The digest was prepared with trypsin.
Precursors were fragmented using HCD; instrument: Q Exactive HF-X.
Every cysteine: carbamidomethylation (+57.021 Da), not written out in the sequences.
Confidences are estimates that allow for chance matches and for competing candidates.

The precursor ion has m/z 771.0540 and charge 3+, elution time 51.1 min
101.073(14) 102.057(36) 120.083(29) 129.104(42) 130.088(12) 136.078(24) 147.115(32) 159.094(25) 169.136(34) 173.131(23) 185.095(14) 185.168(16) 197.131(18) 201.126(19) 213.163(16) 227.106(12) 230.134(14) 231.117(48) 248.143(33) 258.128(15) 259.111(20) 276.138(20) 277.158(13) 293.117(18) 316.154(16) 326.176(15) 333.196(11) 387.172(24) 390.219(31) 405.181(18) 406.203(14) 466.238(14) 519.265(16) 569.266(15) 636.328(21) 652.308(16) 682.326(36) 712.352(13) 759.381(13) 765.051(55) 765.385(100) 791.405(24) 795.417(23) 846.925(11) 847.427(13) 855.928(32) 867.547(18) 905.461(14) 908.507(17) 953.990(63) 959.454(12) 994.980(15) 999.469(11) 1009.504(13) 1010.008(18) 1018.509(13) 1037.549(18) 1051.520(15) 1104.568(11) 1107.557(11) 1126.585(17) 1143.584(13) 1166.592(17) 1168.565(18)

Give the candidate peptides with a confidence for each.
QFEPVEGTEKEELLYEGWK [0.99]

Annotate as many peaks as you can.
147.115: y1 | 333.196: y2 | 390.219: y3 | 519.265: y4 | 682.326: y5 | 795.417: y6 | 908.507: y7 | 1037.549: y8 | 1166.592: y9 | 791.405: y13(2+) | 855.928: y14(2+) | 905.461: y15(2+) | 953.990: y16(2+) | 636.328: y16(3+) | 1018.509: y17(2+) | 276.138: b2 | 405.181: b3 | 129.104: y1-H2O | 130.088: y1-NH3 | 846.925: y14-H2O(2+) | 1009.504: y17-H2O(2+) | 1010.008: y17-NH3(2+) | 258.128: b2-H2O | 259.111: b2-NH3 | 387.172: b3-H2O | 999.469: b9-H2O | 101.073: a1 | 248.143: a2 | 765.051: p-H2O(3+) | 765.385: p-NH3(3+) | 169.136: int. PV-CO | 197.131: int. PV | 227.106: int. EP | 277.158: int. LY | 293.117: int. YE | 326.176: int. EPV | 406.203: int. LYE | 102.057: immonium E | 120.083: immonium F | 136.078: immonium Y | 159.094: immonium W | 847.427: y14-H2O(2+) iso1